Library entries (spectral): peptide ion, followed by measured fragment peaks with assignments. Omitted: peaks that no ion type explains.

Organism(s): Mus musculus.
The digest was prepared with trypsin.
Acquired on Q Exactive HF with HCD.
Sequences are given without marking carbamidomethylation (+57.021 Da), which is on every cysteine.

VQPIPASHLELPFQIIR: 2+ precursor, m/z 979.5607
120.080 9 immonium F
175.119 14 y(1)
183.149 52 internal PI-CO
200.139 5 a(2)
211.107 16 b(2)-NH3
211.143 21 internal PI
225.097 4 internal SH
226.119 6 internal QP
228.133 89 b(2)
251.149 9 internal HL
256.128 7 internal PAS
325.185 24 b(3)
339.202 4 internal QPI
393.186 9 internal PASH
410.275 4 a(4)
438.270 5 b(4)
506.270 9 internal PASHL
633.370 6 y(10) 2+
635.311 8 internal PASHLE
676.884 6 y(11) 2+
751.924 3 y(13)-H2O 2+
760.930 58 y(13) 2+
773.464 31 y(6)
865.998 16 y(15) 2+
886.546 19 y(7)
921.021 2 y(16)-H2O 2+
921.517 8 y(16)-NH3 2+
1015.591 32 y(8)
1128.676 25 y(9)
1265.738 13 y(10)
1352.767 11 y(11)
1423.805 5 y(12)
1503.823 5 y(13)-NH3
1520.855 100 y(13)
1730.988 27 y(15)
Confidence: almost certain

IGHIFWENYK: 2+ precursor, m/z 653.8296
120.081 78 immonium F
129.102 56 y(1)-H2O
130.086 31 y(1)-NH3
136.075 58 immonium Y
147.112 43 y(1)
159.092 16 immonium W
171.112 12 b(2)
290.159 12 b(3)-H2O
308.171 100 b(3)
310.175 19 y(2)
421.252 13 b(4)
424.218 22 y(3)
430.171 7 internal WEN
535.249 7 y(4)-H2O
553.263 13 y(4)
568.324 7 b(5)
739.339 13 y(5)
886.408 36 y(6)
999.483 22 y(7)
Confidence: almost certain

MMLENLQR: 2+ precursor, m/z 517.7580
158.092 24 y(1)-NH3
175.119 100 y(1)
235.092 56 a(2)
263.087 21 b(2)
286.149 20 y(2)-NH3
303.176 11 y(2)
357.176 13 internal LEN
530.304 35 y(4)
659.345 49 y(5)
772.430 100 y(6)
903.469 34 y(7)
Confidence: almost certain